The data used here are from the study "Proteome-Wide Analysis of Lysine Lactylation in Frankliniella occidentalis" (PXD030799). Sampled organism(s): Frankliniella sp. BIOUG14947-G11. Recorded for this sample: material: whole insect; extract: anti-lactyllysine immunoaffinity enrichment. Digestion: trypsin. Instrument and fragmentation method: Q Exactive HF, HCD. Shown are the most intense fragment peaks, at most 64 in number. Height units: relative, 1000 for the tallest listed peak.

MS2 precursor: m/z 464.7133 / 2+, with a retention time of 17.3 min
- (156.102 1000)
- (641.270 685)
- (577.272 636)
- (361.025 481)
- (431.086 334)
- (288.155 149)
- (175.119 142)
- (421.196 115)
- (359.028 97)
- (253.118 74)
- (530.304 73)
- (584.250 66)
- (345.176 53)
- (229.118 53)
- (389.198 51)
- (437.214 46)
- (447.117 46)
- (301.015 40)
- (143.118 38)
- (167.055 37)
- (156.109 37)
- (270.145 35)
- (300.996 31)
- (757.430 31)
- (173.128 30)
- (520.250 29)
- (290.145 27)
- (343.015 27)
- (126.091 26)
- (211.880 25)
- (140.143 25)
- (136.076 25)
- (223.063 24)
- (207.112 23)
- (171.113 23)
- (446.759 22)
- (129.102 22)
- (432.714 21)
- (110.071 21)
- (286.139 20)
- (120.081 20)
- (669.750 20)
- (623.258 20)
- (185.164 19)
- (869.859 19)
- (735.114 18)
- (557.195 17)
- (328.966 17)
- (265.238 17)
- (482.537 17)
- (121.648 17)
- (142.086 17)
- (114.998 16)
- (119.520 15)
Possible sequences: {"SK(+72.02)GM(+15.99)FDR": 0.90}
Modified residues: lactylation on K2 and oxidation on M4; Molecular formula: C38H61N11O14S; Cleavages seen: 6 of 6; Neutral mass: 927.412 Da; Cleavage: one end was not made by the enzyme; Stretches of unproven order: none
Explained peaks:
* 641.270 = y5
* 577.272 = y5-CH4SO
* 288.155 = b2
* 175.119 = y1
* 421.196 = y6++
* 584.250 = y4
* 345.176 = b3
* 389.198 = y6-CH4SO++
* 437.214 = y3
* 270.145 = b2-H2O
* 520.250 = y4-CH4SO
* 290.145 = y2
* 432.714 = parent-CH4SO++
* 120.081 = imm(F)
* 623.258 = y5-H2O